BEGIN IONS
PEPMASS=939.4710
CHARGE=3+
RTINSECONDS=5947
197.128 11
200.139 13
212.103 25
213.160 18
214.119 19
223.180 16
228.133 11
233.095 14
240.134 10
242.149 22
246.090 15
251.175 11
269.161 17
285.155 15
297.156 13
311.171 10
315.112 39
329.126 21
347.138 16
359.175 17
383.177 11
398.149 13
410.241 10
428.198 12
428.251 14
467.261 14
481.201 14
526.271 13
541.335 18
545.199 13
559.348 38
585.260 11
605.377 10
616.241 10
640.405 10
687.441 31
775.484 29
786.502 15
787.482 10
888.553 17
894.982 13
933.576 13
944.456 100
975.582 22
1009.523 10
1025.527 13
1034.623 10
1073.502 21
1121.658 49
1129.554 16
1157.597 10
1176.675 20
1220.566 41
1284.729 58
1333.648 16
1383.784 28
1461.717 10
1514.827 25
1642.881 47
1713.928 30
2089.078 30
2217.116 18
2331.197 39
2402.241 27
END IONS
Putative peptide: IVGGMTPNCTEAGAMVYSTFVKGEIIK, fairly high, 85% / IVGGTMPNCTEAGAMVYSTFVKGEIIK, very low, 5%
Modified residues: none
Molecular formula: C124H202N30O38S3
Calculated monoisotopic mass: 2815.3958 Da
Precursor error: -1.7 ppm
Intensity explained: 41%
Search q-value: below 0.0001
From protein: Nucleotide sugar dehydrogenase family protein (BG04_3410, A0A0B6ADF6)
Organism: Priestia megaterium
Residues whose order the peaks leave open: I1-V2, G3-E11, G13-A14, G23-K27
Peak identities for the leading candidate:
* 559.35 = y5
* 687.44 = y6
* 786.50 = y7
* 933.58 = y8
* 1034.62 = y9
* 1121.66 = y10
* 1284.73 = y11
* 1383.78 = y12
* 1514.83 = y13
* 1642.88 = y15
* 1713.93 = y16
* 213.16 = b2
* 1129.55 = b22++
* 541.34 = y5-H2O
* 214.12 = VGG internal
* 246.09 = GGM internal
* 315.11 = PNC internal
* 347.14 = GGMT internal
* 359.18 = GAMV internal
* 428.25 = KGEI internal
* 545.20 = PNCTE internal
* 616.24 = PNCTEA internal

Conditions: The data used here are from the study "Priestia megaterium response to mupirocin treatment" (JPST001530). Sampled organism(s): Priestia megaterium NBRC 15308 = ATCC 14581. Sample details: strain: NBRC 15308 (ATCC 14581). The digesting enzyme was trypsin. Source instrument: Q Exactive.